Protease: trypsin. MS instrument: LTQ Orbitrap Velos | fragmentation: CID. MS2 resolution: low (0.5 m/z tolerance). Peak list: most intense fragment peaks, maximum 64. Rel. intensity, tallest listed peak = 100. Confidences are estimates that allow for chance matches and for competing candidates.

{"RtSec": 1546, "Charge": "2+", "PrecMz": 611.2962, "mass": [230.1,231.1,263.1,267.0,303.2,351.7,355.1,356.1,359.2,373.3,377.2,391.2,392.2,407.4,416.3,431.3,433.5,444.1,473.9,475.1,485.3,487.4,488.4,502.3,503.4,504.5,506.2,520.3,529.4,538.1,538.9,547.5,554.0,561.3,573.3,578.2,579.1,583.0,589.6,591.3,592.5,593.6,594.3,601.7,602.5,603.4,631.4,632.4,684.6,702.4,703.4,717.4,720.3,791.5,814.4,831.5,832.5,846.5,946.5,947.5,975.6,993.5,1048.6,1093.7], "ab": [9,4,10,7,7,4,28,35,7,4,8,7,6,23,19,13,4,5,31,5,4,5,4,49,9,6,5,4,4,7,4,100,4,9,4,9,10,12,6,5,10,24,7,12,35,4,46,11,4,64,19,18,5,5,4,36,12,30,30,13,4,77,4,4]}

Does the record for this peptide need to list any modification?
No modifications to list.

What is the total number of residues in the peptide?
Number of residues: 11.

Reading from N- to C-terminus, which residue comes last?
Arginine, R.

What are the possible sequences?
GAFDEAEAQKR - near certain

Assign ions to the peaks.
303.2 (y2), 351.7 (y6^2+), 373.3 (b4-H2O), 391.2 (b4), 407.4 (y7-H2O^2+), 416.3 (y7^2+), 431.3 (y3), 473.9 (y8^2+), 485.3 (y4-NH3), 502.3 (y4), 503.4 (y4 isotope), 520.3 (b5), 547.5 (y9^2+), 573.3 (b6-H2O), 583.0 (y10^2+), 591.3 (b6), 602.5 (p-H2O^2+), 631.4 (y5), 632.4 (y5 isotope), 702.4 (y6), 703.4 (y6 isotope), 720.3 (b7), 814.4 (y7-NH3), 831.5 (y7), 832.5 (y7 isotope), 946.5 (y8), 947.5 (y8 isotope), 1093.7 (y9)

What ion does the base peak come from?
The m/z 547.5 peak is y9^2+, meaning the last 9 residues (FDEAEAQKR), charge 2+.